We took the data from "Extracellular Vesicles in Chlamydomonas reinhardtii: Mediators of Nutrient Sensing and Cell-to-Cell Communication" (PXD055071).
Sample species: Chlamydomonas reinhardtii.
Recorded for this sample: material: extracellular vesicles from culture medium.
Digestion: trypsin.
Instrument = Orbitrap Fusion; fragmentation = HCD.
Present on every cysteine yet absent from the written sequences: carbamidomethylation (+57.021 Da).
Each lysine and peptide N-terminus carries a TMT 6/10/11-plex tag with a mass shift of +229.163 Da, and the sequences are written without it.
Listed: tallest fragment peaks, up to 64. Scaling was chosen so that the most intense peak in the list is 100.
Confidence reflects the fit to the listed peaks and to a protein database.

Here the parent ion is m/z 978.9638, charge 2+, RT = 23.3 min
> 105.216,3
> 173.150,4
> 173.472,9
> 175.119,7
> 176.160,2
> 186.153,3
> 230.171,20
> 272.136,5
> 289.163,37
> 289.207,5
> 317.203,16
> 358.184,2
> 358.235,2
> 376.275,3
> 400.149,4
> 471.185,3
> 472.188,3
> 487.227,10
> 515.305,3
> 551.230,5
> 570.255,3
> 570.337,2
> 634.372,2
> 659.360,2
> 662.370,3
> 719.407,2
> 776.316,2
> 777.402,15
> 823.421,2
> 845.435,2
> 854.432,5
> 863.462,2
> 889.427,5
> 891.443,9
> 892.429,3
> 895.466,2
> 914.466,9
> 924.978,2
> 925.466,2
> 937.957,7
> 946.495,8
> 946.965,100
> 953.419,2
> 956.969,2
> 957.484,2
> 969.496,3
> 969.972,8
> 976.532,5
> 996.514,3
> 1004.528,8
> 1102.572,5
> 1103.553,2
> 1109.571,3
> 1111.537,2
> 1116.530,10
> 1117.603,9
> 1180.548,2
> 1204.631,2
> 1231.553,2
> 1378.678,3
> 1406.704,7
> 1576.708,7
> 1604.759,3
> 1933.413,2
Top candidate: SPTFDNILSSDM[Oxidation]N[Deamidated]NR [confident]
Elemental formula: C78[13C]4H130N21[15N]O31S
Bond coverage: 10 of 14
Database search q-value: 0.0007
Protein's organism: Chlamydomonas reinhardtii
Observed mass: 1955.913 Da
Residues whose order the peaks leave open: P2-T3, S9-D11, M12-N13
Identified fragments:
> 105.216,3 [?]
> 173.150,4 [?]
> 173.472,9 [?]
> 175.119,7 [y1]
> 176.160,2 [?]
> 186.153,3 [?]
> 230.171,20 [tag ion]
> 272.136,5 [y2-NH3]
> 289.163,37 [y2]
> 289.207,5 [a1]
> 317.203,16 [b1]
> 358.184,2 [?]
> 358.235,2 [?]
> 376.275,3 [?]
> 400.149,4 [?]
> 471.185,3 [?]
> 472.188,3 [?]
> 487.227,10 [y4-CH4SO]
> 515.305,3 [b3]
> 551.230,5 [y4]
> 570.255,3 [?]
> 570.337,2 [?]
> 634.372,2 [?]
> 659.360,2 [?]
> 662.370,3 [b4]
> 719.407,2 [?]
> 776.316,2 [y7-CH4SO]
> 777.402,15 [b5]
> 823.421,2 [?]
> 845.435,2 [?]
> 854.432,5 [?]
> 863.462,2 [?]
> 889.427,5 [?]
> 891.443,9 [b6]
> 892.429,3 [?]
> 895.466,2 [?]
> 914.466,9 [?]
> 924.978,2 [?]
> 925.466,2 [?]
> 937.957,7 [?]
> 946.495,8 [?]
> 946.965,100 [precursor-CH4SO²⁺]
> 953.419,2 [?]
> 956.969,2 [?]
> 957.484,2 [?]
> 969.496,3 [?]
> 969.972,8 [?]
> 976.532,5 [a7]
> 996.514,3 [?]
> 1004.528,8 [b7]
> 1102.572,5 [?]
> 1103.553,2 [?]
> 1109.571,3 [?]
> 1111.537,2 [?]
> 1116.530,10 [y10-CH4SO]
> 1117.603,9 [b8]
> 1180.548,2 [?]
> 1204.631,2 [?]
> 1231.553,2 [y11-CH4SO]
> 1378.678,3 [?]
> 1406.704,7 [b11]
> 1576.708,7 [?]
> 1604.759,3 [b13-CH4SO]
> 1933.413,2 [?]